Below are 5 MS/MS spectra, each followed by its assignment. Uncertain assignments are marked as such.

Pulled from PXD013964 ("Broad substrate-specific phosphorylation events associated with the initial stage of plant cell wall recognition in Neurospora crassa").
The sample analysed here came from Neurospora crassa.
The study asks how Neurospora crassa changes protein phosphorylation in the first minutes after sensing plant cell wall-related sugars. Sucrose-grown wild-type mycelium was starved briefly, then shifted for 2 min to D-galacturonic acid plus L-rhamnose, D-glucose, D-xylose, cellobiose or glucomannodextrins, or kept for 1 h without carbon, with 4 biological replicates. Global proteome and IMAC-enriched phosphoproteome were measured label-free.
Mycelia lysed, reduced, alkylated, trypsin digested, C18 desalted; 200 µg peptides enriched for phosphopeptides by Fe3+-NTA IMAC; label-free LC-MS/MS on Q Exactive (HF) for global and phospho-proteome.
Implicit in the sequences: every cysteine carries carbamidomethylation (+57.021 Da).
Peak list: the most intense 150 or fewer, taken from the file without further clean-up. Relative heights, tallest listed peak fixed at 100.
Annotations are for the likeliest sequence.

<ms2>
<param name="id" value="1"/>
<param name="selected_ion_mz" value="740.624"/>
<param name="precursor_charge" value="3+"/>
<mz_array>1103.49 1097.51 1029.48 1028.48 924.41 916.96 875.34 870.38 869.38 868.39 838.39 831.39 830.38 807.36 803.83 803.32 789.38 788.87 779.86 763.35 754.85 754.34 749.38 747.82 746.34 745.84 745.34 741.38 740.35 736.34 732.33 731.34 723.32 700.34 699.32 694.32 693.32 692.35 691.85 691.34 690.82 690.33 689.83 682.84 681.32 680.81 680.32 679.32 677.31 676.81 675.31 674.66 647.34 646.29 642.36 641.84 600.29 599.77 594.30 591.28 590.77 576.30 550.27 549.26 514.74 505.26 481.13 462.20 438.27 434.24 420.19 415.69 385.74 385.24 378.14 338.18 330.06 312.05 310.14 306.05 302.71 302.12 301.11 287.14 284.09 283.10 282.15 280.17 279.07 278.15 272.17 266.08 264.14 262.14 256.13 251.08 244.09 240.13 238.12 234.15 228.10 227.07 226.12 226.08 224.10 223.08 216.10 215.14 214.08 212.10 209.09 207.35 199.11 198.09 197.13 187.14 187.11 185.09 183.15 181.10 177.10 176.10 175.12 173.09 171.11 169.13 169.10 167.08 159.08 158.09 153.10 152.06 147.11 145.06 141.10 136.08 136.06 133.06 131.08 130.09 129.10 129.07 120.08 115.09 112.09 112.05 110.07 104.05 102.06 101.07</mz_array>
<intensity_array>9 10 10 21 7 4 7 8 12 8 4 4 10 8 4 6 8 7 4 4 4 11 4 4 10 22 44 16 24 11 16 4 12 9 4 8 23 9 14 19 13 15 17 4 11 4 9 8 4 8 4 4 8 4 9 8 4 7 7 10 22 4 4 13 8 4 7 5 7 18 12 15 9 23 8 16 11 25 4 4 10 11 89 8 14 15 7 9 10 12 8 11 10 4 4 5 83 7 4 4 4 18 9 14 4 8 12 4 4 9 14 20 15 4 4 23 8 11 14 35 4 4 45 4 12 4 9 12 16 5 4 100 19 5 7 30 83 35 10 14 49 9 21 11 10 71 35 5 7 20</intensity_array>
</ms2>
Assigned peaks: y1 175.12 | y4 434.24 | y5 549.26 | y7 693.32 | y8 830.38 | y8++ 415.69 | y10 1028.48 | y10++ 514.74 | y14++ 747.82 | b2 244.09 | b3 301.11 | y1-NH3 158.09 | y6-NH3++ 310.14 | y7-H2O 675.31 | b2-H2O 226.08 | b2-NH3 227.07 | b3-H2O 283.10 | b3-NH3 284.09 | a2 216.10 | Q immonium 101.07 | H immonium 110.07 | R-NH3 immonium 112.09 | F immonium 120.08 | b3 M+1 302.12 | y5 M+1 550.27 | y7 M+1 694.32 | y8 M+1 831.39 | y10 M+1 1029.48
Rank 1: DQGFPT(+79.97)PTTS(+79.97)PTHGSDTSAR (65%); alternatively DQGFPTPT(+79.97)TS(+79.97)PTHGSDTSAR (15%); alternatively DQGFPTPTT(+79.97)S(+79.97)PTHGSDTSAR (5%); alternatively DQGFPT(+79.97)PTT(+79.97)SPTHGSDTSAR (5%)

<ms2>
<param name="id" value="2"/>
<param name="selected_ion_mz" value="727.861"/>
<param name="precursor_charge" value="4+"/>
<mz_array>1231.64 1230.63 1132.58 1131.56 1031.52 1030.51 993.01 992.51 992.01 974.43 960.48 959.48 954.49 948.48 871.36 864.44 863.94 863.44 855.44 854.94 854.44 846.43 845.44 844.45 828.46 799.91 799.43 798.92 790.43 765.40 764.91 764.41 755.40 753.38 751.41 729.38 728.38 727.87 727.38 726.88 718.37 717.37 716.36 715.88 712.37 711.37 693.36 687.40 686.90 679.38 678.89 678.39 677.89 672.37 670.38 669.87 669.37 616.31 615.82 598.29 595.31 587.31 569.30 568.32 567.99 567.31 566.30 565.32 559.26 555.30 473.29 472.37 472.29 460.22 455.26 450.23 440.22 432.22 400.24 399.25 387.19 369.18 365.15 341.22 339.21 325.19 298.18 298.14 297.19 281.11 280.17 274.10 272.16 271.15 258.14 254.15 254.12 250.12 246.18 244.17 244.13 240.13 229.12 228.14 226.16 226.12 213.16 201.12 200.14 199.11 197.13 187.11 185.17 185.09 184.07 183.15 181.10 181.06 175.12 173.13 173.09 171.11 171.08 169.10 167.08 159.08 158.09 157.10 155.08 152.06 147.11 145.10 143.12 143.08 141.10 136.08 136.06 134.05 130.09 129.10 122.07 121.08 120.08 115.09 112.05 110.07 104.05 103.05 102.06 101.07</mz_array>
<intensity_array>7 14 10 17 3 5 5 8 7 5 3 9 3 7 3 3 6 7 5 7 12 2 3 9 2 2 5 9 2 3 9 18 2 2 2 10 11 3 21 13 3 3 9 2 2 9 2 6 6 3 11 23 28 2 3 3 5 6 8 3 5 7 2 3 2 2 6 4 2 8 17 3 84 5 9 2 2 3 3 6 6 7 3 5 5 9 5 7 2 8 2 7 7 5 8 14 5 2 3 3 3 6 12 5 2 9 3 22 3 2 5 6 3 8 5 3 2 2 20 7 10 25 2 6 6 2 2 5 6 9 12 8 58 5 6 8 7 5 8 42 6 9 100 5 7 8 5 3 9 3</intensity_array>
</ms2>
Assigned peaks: y1 175.12 | y4 472.29 | y5 587.31 | y6 716.36 | y7 844.45 | y8 959.48 | y9 1030.51 | y10 1131.56 | y10++ 566.30 | y11 1230.63 | y11++ 615.82 | y12++ 672.37 | y13++ 715.88 | y14++ 764.41 | b2 171.11 | b3 272.16 | b9 828.46 | y1-NH3 158.09 | y4-NH3 455.26 | y4-NH3++ 228.14 | y5-H2O 569.30 | y14-H2O++ 755.40 | y15-H3PO4++ 798.92 | y16-H3PO4++ 863.44 | y18-H3PO4++ 948.48 | y19-H3PO4++ 992.01 | b3-H2O 254.15 | b4-H2O 325.19 | b7-H2O 598.29 | b8-H2O 711.37 | b11-H2O 954.49 | a2 143.12 | a3 244.17 | p++++ 727.87 | AA-CO internal 115.09 | AA internal 143.08 | TA-CO internal 145.10 | TA-H2O internal 155.08 | PS-CO internal 157.10 | PS-H2O internal 167.08 | VS-H2O internal 169.10 | TA internal 173.09 | SL-CO internal 173.13 | PS internal 185.09 | LV-CO internal 185.17 | VS internal 187.11 | SL internal 201.12 | LV internal 213.16 | KE-H2O internal 240.13 | DK internal 244.13 | KE internal 258.14 | ADS internal 274.10 | PSI-H2O internal 280.17 | PSI internal 298.18 | ADSL internal 387.19 | E immonium 102.06 | y4 M+1 473.29 | b8-H2O M+1 712.37 | y6 M+1 717.37 | y14++ M+1 764.91 | y14++ M+2 765.40 | y15-H3PO4++ M+1 799.43 | y7 M+1 845.44 | y16-H3PO4++ M+1 863.94 | y16-H3PO4++ M+2 864.44 | y8 M+1 960.48 | y19-H3PO4++ M+1 992.51 | y19-H3PO4++ M+2 993.01 | y9 M+1 1031.52 | y10 M+1 1132.58 | y11 M+1 1231.64
Rank 1: GLTAADSLVSGLES(+79.97)PSIVTADKEDPLSR (98%)
Modifications: phosphorylation on S14
Formula: C120H203N32O49P

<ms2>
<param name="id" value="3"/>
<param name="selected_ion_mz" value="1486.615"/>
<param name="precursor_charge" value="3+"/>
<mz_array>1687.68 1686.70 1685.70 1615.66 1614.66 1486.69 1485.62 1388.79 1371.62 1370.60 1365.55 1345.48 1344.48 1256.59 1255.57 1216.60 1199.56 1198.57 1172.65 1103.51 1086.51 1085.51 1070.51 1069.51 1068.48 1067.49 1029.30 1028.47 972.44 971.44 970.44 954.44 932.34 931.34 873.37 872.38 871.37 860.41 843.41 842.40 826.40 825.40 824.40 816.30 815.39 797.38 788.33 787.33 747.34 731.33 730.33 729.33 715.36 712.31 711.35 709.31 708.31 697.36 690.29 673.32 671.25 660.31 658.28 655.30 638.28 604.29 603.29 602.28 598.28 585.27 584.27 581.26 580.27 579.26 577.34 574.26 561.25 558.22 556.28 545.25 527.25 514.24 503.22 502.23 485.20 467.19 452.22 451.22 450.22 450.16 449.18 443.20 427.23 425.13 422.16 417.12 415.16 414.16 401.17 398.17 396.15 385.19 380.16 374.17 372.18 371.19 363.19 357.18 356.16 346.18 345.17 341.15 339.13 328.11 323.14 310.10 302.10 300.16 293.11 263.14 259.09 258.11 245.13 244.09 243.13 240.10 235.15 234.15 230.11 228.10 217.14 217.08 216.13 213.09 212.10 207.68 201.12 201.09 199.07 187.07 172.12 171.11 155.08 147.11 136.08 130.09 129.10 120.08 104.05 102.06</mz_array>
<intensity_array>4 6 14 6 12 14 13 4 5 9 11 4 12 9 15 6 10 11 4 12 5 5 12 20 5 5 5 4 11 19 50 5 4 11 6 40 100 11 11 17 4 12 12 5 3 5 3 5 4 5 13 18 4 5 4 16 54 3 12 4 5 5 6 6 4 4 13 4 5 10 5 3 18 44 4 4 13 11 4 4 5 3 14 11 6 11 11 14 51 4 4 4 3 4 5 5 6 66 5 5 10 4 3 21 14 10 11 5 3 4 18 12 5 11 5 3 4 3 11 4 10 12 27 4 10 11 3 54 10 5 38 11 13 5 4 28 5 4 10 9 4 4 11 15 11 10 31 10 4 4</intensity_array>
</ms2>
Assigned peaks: -
Rank 1: unknown

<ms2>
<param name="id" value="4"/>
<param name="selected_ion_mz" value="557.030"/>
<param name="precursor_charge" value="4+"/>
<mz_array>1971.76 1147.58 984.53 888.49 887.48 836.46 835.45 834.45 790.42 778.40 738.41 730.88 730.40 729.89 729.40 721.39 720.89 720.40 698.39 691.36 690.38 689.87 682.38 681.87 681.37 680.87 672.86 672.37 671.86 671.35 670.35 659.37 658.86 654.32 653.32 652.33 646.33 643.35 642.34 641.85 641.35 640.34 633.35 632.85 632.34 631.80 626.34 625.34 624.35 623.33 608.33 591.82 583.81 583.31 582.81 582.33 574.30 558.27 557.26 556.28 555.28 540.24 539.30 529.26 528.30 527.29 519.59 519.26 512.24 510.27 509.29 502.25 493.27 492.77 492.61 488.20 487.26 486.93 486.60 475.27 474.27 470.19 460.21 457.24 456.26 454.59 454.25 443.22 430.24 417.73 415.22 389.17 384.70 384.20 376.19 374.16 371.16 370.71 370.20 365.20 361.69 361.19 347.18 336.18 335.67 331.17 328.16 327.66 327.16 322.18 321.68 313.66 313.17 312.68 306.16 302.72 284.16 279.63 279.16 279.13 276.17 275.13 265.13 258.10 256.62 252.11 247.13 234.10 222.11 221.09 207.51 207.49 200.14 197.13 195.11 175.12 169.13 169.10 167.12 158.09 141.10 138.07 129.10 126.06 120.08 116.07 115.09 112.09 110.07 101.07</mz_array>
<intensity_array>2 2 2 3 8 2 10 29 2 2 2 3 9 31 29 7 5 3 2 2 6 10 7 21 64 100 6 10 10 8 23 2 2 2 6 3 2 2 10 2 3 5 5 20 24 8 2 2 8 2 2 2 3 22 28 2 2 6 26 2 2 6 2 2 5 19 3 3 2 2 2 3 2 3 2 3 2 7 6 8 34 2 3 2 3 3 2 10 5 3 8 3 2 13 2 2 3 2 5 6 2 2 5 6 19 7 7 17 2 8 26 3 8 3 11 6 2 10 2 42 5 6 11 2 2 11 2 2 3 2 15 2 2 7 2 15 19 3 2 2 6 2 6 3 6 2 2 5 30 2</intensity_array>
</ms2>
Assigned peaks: y1 175.12 | y2 276.17 | y4 474.27 | y11++ 631.80 | y14++ 778.40 | y14+++ 519.26 | b2 169.10 | b3 306.16 | b4 443.22 | b4++ 222.11 | b5++ 279.13 | b6 670.35 | b6++ 335.67 | b7++ 384.20 | y1-NH3 158.09 | y4-H2O 456.26 | y4-NH3 457.24 | y6-H3PO4 640.34 | y8-H3PO4 834.45 | y8-H3PO4++ 417.73 | y10-H3PO4++ 539.30 | y11-H3PO4++ 582.81 | y12-H3PO4++ 632.34 | y13-H3PO4++ 680.87 | y14-H3PO4++ 729.40 | b5-NH3 540.24 | b6-H2O 652.33 | b6-NH3 653.32 | b6-NH3++ 327.16 | a2 141.10 | a4 415.22 | a6 642.34 | PP-CO internal 167.12 | PV-CO internal 169.13 | PP internal 195.11 | PV internal 197.13 | HH-CO internal 247.13 | HN internal 252.11 | HH internal 275.13 | PVS internal 284.16 | SSR-H2O internal 313.17 | SSR internal 331.17 | HNL internal 365.20 | HHN internal 389.17 | VSSR internal 430.24 | AHHN internal 460.21 | HHNL internal 502.25 | PVSSR internal 527.29 | PPVSSR internal 624.35 | H immonium 110.07 | R-NH3 immonium 112.09 | b5++ M+1 279.63 | b6++ M+1 336.18 | b7++ M+1 384.70 | y4 M+1 475.27 | y14+++ M+1 519.59 | PVSSR internal M+1 528.30 | y11-H3PO4++ M+1 583.31 | y11-H3PO4++ M+2 583.81 | PPVSSR internal M+1 625.34 | y12-H3PO4++ M+1 632.85 | y12-H3PO4++ M+2 633.35 | y6-H3PO4 M+1 641.35 | a6 M+1 643.35 | b6 M+1 671.35 | y13-H3PO4++ M+1 681.37 | y13-H3PO4++ M+2 681.87 | y13-H3PO4++ M+3 682.38 | y14-H3PO4++ M+1 729.89 | y14-H3PO4++ M+2 730.40 | y8-H3PO4 M+1 835.45 | y8-H3PO4 M+2 836.46
Rank 1: PAHHNLPPVSSRPPPS(+79.97)PTTR (98%)
Modifications: phosphorylation on S16
Formula: C94H150N31O30P

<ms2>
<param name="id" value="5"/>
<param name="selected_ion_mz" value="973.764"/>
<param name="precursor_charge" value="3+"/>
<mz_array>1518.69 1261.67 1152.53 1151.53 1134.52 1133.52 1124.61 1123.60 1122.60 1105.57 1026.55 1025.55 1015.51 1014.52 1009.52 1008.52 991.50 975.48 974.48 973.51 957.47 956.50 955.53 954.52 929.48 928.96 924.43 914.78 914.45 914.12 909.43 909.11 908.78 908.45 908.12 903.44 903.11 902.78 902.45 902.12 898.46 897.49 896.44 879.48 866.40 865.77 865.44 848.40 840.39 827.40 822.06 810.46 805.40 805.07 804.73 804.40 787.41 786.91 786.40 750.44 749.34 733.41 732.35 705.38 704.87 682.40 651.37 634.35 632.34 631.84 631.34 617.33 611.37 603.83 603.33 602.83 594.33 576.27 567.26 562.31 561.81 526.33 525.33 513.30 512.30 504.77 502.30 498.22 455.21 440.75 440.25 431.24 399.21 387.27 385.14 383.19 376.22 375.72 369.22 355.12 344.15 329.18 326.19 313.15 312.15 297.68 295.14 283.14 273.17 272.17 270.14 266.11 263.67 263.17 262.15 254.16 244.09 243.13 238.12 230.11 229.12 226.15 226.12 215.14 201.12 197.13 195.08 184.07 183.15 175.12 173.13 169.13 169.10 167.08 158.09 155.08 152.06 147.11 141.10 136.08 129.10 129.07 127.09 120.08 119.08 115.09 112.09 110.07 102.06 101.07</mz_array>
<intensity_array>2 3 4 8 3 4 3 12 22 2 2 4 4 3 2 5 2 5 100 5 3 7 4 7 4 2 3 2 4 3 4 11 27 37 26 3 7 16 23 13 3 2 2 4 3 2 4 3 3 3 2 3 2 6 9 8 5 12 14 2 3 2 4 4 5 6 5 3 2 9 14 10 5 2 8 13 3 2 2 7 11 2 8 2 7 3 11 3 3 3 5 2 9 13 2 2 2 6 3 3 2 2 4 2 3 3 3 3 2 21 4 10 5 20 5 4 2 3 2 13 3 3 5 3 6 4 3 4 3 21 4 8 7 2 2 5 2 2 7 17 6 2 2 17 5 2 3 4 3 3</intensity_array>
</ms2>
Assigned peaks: -
Rank 1: unidentified